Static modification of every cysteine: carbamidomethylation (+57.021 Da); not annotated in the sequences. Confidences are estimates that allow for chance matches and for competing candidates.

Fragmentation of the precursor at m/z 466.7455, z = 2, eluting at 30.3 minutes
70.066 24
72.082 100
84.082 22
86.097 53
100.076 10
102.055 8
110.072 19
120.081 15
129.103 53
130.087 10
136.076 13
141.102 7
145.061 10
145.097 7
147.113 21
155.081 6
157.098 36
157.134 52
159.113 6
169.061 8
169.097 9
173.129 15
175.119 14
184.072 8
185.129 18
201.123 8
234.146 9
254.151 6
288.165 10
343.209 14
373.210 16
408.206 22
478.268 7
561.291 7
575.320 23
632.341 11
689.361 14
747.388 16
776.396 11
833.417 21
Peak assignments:
147.113 → y1
234.146 → y2
478.268 → y4
575.320 → y5
288.165 → y5^2
632.341 → y6
689.361 → y7
776.396 → y8
833.417 → y9
157.098 → b2
130.087 → y1-17
408.206 → y9-18^2
129.103 → a2
145.061 → internal GS
155.081 → internal GP
70.066 → P immonium
72.082 → V immonium
84.082 → K-17 immonium
120.081 → F immonium
What it could be:
1) VGSGGPPFSK [99%]
PTMs: none
Calculated mass: 931.4763 Da
Precursor error: +0.1 ppm
Taxon: Ectocarpus siliculosus
Precursor neutral mass: 931.476 Da

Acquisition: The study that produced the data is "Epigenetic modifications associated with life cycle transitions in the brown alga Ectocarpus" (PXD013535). The sample derives from Ectocarpus siliculosus. Sample conditions: strain: Ec32; material: histones from isolated nuclei; extract: acid-extracted histones, SDS-PAGE gel band, protease digest. Proteins were proteolysed with trypsin. Note that the data were acquired on Q Exactive HF-X with HCD fragmentation.